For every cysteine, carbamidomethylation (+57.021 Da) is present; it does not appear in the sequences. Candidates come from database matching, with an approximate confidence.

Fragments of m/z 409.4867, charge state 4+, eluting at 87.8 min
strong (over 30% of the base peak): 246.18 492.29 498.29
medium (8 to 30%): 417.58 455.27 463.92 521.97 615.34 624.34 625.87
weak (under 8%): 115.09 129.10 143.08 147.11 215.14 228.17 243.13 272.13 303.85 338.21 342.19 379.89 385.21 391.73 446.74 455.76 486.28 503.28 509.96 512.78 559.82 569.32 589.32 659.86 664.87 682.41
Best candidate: AAELLLDHGVRVDVK
ID confidence: 99%
Modifications: none
Calculated monoisotopic mass: 1633.9152 Da
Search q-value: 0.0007
From protein: Protein phosphatase 1 regulatory inhibitor subunit 16B (Ppp1r16b, Q8VHQ3)
Ions assigned:
115.09	a(2)
129.10	y(1)-H2O
143.08	b(2)
147.11	y(1)
215.14	int. EL-CO
228.17	y(2)-H2O
243.13	int. EL
246.18	y(2)
272.13	b(3)
303.85	y(8)^3
342.19	y(9)^3
379.89	y(10)^3
385.21	b(4)
391.73	y(14)^4
417.58	y(11)^3
463.92	b(13)^3
498.29	b(5)
512.78	y(9)^2
521.97	y(14)^3
569.32	y(10)^2
625.87	y(11)^2
682.41	y(12)^2

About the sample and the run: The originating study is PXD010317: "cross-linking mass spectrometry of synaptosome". The sample under study is from Mus musculus. Digest: trypsin. The instrument in this experiment was LTQ Orbitrap Elite; ions were fragmented by CID.